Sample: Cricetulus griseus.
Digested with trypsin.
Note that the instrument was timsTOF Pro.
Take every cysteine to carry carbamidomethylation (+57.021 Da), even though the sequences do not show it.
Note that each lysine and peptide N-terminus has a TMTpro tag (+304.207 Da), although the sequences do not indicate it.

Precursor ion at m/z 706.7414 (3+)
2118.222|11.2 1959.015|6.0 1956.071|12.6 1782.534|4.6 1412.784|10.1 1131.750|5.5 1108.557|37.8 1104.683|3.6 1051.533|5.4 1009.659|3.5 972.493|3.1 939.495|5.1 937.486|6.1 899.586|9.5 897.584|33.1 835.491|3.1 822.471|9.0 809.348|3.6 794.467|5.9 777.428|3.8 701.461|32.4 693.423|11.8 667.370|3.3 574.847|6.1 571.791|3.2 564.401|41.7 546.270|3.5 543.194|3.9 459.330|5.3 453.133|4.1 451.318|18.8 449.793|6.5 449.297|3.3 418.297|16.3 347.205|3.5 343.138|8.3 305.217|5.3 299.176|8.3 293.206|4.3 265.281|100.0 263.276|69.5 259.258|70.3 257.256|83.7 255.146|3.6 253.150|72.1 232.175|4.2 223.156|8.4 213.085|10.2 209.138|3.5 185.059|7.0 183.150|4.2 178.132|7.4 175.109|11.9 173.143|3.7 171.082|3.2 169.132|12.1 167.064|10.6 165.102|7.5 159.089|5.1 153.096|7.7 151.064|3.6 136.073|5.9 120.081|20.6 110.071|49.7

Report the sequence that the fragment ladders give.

With m/z 706.7414 and charge 3+, the precursor has a neutral mass of 2117.202 Da.

The y ladder begins at 19.018 (water plus a proton) and is read from the C-terminus:
y1 451.318: +432.300 = K(+304.21)
y2 564.401: +113.083 = L/I
y3 701.461: +137.060 = H
y5 897.584: +196.123 = a gap, perhaps P + V
Last y ion to whole peptide (MH+): 1220.63 = a gap, left open

b ladder, read from the N-terminal end, beginning with a proton (1.007):
b1 418.297: +417.290 = L/I with the terminal +304.21
b3 693.423: +275.126 = a gap, perhaps F + Q
b4 822.471: +129.048 = E
b5 937.486: +115.015 = D
b6 1051.533: +114.047 = N
b7 1108.557: +57.024 = G

The complement of y 897.584 lies 113.08 from b 1108.557: L/I

Together the steps give L{275.126}EDNGL{196.123}HLK, with each open stretch written as its mass. Leu and Ile weigh the same, so both are written L.

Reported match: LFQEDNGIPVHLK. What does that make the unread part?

The gap of 275.126 is FQ, calculated 275.127.
The gap of 196.123 is PV, calculated 196.121.
Whole peptide: calculated 2117.213 Da, measured 2117.202.

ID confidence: 99%
Peak identities: [(110.071, "imm H"), (564.401, "y(2)"), (1108.557, "b(7)"), (897.584, "y(5)"), (701.461, "y(3)"), (120.081, "imm F"), (451.318, "y(1)"), (418.297, "b(1)"), (693.423, "b(3)"), (2118.222, "prec"), (822.471, "b(4)"), (937.486, "b(5)"), (794.467, "a(4)"), (1051.533, "b(6)"), (777.428, "y(11)^2+"), (449.297, "y(5)^2+")]